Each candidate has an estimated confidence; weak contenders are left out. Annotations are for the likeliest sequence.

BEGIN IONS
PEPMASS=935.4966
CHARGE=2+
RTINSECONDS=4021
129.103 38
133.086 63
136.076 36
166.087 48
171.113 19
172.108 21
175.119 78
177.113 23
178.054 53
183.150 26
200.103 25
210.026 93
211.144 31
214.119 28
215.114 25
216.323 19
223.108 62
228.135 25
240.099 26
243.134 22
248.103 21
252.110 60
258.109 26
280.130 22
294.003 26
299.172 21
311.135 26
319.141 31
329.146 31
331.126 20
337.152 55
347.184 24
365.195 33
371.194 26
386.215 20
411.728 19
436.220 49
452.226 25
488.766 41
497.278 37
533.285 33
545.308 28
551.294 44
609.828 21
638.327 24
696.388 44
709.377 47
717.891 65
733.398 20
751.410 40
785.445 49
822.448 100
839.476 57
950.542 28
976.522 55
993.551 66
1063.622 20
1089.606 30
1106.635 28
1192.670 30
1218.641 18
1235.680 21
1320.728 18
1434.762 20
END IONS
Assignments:
166.087,y1 +F
223.108,y2 +G
280.130,y3 +G
337.152,y4 +G
436.220,y5 +V
252.110,b2 +HN
365.195,b3 +L
452.226,b4 +S
551.294,b5 +V
638.327,b6 +S
751.410,b7 +L
822.448,b8 +A
993.551,b9 +K(carb)
497.278,b9++
1106.635,b10 +L
1235.680,b11 +E
1434.762,b13 +QA
717.891,b13++
319.141,y4-H2O
347.184,b3-H2O
533.285,b5-H2O
733.398,b7-H2O
976.522,b9-NH3
488.766,b9-NH3++
1089.606,b10-NH3
545.308,b10-NH3++
1218.641,b11-NH3
609.828,b11-NH3++
709.377,b13-NH3++
171.113,internal-AV
172.108,internal-QA-CO
200.103,internal-QA
214.119,internal-VGG
228.135,internal-NL
240.099,internal-EQ-H2O
243.134,internal-LE
258.109,internal-EQ
299.172,internal-QAV
311.135,internal-EQA-H2O
329.146,internal-EQA
371.194,internal-LEQ
Best candidate: HNLSVSLAK(carb)LEQAVGGGF, probability 0.90
PTMs: carbamylation on K9
Elemental formula: C82H132N24O26
Theoretical neutral mass: 1868.9745 Da
Error: +2.2 ppm
Share of listed intensity explained: 63%
Cleavages seen: 15 of 17
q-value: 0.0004
Protein match: Putative Heavy metal efflux system, outer membrane lipoprotein (NITINOP_2328, A0A0S4KY09)
Protein positions: 412-429
Protein's organism: Candidatus Nitrospira
Measured neutral mass: 1868.979 Da
Order not fixed by the main ion series: H1-N2, Q12-A13

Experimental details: The sample derives from Candidatus Nitrospira inopinata. For digestion, trypsin was used. How were the spectra acquired? On Q Exactive HF, using HCD.